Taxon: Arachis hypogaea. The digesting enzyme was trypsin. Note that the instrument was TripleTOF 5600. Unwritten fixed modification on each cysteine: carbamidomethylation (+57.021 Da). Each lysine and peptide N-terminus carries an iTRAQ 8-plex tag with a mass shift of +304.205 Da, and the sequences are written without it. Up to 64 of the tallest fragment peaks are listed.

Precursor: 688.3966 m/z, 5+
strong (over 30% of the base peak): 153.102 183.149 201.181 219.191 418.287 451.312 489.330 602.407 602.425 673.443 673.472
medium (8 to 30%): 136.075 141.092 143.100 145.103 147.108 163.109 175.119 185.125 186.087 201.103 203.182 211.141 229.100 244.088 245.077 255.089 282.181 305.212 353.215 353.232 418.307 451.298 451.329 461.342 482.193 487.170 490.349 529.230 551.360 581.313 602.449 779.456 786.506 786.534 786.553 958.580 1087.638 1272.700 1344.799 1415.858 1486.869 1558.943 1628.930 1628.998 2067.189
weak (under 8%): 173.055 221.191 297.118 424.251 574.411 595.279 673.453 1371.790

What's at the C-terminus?
K, that is, lysine.

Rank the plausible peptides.
LALALGDENAVPMPIAAAANEAFKK (confidence 0.99)

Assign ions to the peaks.
| m/z | ion |
|---|---|
| 489.330 | b2 |
| 418.287 | b1 |
| 602.425 | b3 |
| 451.312 | y1 |
| 305.212 | intact tag |
| 282.181 | internal-PIA |
| 1272.700 | b10 |
| 786.534 | b5 |
| 958.580 | b7 |
| 1087.638 | b8 |
| 353.215 | internal-PIAA |
| 1415.858 | y7 |
| 461.342 | a2 |
| 1628.930 | y10 |
| 1344.799 | y6 |
| 2067.189 | y14 |
| 779.456 | y9 2+ |
| 1486.869 | y8 |
| 551.360 | y4 2+ |
| 424.251 | internal-PIAAA |
| 574.411 | a3 |
| 673.453 | b4 |
| 1371.790 | b11 |

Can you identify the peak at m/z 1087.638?
The peak at m/z 1087.638 is b8: the first 8 residues (LALALGDE), charge 1+.

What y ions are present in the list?
y1, y4, y6, y7, y8, y9, y10 and y14.